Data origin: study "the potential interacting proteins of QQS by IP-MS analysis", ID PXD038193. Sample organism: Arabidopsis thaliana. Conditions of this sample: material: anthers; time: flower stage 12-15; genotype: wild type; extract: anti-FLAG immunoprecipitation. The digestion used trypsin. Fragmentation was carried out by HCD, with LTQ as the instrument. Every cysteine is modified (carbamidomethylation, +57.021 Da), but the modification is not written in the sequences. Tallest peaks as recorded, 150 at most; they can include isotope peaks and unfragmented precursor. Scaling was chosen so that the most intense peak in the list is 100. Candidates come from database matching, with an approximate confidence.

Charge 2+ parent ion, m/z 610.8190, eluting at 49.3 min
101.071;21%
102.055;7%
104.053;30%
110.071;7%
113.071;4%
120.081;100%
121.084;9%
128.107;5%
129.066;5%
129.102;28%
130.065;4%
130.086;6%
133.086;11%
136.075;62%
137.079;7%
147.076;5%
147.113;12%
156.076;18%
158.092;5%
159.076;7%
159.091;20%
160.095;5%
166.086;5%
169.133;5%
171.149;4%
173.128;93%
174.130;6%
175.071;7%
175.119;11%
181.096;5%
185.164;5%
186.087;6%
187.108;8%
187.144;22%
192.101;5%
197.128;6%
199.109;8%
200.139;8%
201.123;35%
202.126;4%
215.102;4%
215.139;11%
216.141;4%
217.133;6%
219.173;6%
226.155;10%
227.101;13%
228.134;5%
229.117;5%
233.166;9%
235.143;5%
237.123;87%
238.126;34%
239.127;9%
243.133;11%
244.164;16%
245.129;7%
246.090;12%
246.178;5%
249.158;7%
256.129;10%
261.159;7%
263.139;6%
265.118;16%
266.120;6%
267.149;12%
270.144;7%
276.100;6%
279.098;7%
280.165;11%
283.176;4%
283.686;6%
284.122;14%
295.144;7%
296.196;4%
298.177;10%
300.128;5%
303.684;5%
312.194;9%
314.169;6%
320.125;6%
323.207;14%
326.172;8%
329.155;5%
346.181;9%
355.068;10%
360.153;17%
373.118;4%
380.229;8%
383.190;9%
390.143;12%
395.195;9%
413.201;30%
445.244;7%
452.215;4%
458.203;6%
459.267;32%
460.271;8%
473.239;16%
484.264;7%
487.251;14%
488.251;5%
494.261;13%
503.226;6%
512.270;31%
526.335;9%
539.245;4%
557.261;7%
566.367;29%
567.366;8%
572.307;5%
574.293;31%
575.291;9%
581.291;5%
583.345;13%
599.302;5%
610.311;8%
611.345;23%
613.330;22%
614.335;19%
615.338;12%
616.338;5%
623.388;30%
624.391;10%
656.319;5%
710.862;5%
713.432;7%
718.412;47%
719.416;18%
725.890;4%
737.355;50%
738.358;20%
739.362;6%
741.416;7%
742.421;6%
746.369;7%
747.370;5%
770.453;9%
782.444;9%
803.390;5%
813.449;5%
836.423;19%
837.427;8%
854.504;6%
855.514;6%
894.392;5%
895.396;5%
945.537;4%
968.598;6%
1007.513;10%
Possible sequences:
  SGMNIPFDIVK	tentative
Ion assignments: 104.053 -> M immonium, 120.081 -> F immonium, 121.084 -> F immonium isotope, 129.102 -> y1-H2O, 130.086 -> y1-NH3, 147.113 -> y1, 246.178 -> y2, 276.100 -> b3, 373.118 -> b4-NH3, 390.143 -> b4, 503.226 -> b5, 718.412 -> y6, 719.416 -> y6 isotope, 945.537 -> y8